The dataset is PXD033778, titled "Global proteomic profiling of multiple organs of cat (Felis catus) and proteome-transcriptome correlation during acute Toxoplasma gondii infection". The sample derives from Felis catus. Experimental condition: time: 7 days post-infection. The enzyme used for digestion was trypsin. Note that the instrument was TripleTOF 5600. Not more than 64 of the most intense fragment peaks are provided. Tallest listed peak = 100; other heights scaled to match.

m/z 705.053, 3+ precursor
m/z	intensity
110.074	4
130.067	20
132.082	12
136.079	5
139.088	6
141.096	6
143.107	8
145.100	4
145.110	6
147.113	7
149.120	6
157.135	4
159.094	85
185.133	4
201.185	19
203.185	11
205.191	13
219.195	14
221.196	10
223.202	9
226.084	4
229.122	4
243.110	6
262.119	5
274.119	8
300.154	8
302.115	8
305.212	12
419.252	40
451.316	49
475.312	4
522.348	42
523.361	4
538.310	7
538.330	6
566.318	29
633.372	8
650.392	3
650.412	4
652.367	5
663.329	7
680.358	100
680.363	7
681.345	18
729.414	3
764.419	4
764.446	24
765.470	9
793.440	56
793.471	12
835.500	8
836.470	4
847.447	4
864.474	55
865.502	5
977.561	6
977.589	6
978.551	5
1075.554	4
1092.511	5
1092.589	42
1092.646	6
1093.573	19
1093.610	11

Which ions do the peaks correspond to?
451.316 = y1 +K(+304.21) | 522.348 = y2 +A | 650.412 = y3 +Q | 764.446 = y4 +N | 835.500 = y5 +A | 419.252 = b1 +(+304.21)-N | 566.318 = b2 +F | 680.363 = b3 +N | 793.440 = b4 +I | 864.474 = b5 +A | 977.561 = b6 +L | 1092.589 = b7 +D | 633.372 = y3-17 | 663.329 = b3-17 | 847.447 = b5-17 | 1075.554 = b7-17 | 538.330 = a2 | 652.367 = a3 | 300.154 = int ALD | 159.094 = immonium W | 305.212 = intact tag

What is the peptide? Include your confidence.
(+304.21)-NFNIALDWANQAK(+304.21) (near certain)